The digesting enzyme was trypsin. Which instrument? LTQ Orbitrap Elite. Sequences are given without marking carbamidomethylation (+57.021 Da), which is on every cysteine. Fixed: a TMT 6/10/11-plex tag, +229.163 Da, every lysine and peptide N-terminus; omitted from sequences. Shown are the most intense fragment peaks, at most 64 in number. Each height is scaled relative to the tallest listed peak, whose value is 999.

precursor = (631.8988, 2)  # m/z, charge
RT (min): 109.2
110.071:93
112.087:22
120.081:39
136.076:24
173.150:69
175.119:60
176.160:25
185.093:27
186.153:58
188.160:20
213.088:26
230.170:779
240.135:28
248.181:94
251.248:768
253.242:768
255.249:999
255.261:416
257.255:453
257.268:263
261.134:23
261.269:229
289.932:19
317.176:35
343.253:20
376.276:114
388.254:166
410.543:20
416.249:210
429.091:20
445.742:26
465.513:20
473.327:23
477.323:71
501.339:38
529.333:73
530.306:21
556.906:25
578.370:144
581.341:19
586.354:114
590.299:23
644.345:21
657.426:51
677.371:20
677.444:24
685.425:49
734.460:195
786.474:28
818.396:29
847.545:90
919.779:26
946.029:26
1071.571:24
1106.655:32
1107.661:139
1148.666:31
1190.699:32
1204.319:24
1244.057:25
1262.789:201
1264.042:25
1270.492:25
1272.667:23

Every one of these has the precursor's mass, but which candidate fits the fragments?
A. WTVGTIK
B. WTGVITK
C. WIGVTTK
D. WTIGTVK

C, sequence WIGVTTK. For the b and y ions, the match counts are 3 for A, 5 for B, 11 for C and 3 for D.

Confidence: very strong
Matched peaks: 376.28 (y1); 477.32 (y2); 578.37 (y3); 677.44 (y4); 734.46 (y5); 847.55 (y6); 416.25 (b1); 529.33 (b2); 586.35 (b3); 685.43 (b4); 786.47 (b5); 388.25 (a1); 501.34 (a2); 657.43 (a4); 1262.79 (p); 230.17 (whole tag)